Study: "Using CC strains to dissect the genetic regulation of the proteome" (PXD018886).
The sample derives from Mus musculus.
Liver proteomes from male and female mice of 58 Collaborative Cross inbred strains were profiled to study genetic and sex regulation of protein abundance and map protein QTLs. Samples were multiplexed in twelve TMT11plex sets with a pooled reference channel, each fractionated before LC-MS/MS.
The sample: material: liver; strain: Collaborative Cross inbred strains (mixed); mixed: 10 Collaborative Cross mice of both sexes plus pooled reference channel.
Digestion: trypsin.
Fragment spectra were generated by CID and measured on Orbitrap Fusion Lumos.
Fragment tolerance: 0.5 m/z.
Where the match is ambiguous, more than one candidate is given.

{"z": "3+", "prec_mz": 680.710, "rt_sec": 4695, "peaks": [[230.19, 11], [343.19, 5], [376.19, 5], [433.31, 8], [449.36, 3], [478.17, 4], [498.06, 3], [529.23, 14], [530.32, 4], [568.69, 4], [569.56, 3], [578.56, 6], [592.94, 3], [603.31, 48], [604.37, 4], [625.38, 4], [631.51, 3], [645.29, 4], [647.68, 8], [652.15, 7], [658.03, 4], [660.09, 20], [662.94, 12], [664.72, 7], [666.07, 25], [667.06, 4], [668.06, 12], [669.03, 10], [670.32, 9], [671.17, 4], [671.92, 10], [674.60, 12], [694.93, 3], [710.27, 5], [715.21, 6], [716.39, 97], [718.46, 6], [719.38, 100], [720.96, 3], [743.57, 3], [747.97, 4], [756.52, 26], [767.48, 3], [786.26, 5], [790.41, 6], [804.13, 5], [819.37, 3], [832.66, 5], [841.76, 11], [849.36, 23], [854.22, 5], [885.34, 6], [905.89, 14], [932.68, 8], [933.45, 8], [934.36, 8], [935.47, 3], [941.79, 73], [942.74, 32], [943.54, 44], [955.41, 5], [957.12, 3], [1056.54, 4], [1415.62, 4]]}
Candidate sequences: unidentified